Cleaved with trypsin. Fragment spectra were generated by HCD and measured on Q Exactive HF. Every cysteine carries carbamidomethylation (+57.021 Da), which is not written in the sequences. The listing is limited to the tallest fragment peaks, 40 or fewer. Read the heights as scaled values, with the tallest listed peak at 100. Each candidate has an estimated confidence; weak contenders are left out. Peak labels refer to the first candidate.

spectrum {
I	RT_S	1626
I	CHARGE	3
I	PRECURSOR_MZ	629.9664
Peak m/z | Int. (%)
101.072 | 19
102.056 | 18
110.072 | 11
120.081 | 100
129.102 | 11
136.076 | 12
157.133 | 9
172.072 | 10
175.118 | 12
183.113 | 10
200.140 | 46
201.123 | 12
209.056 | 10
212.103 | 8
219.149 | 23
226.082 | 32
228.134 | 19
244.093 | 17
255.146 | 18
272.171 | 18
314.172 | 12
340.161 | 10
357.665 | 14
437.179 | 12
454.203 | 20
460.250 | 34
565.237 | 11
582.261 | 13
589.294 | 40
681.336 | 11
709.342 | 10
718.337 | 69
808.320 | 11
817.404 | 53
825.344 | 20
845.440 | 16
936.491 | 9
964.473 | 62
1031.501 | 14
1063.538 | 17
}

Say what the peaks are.
175.118,y1
272.171,y2
460.250,y4
589.294,y5
718.337,y6
817.404,y7
964.473,y8
1063.538,y9
244.093,b2
825.344,b7
255.146,y2-NH3
226.082,b2-H2O
437.179,b4-H2O
565.237,b5-H2O
808.320,b7-NH3
102.056,a1
200.140,QV-CO internal
212.103,NP internal
228.134,QV internal
340.161,PNQ internal
454.203,NPNQ internal
582.261,PNQNQ internal
101.072,Imm-Q
120.081,Imm-F

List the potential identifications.
- ENPNQNQVFVEESTPR [99%]

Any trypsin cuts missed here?
Zero.

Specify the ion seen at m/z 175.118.
m/z 175.118 is y1: the last residue (R), charge 1+.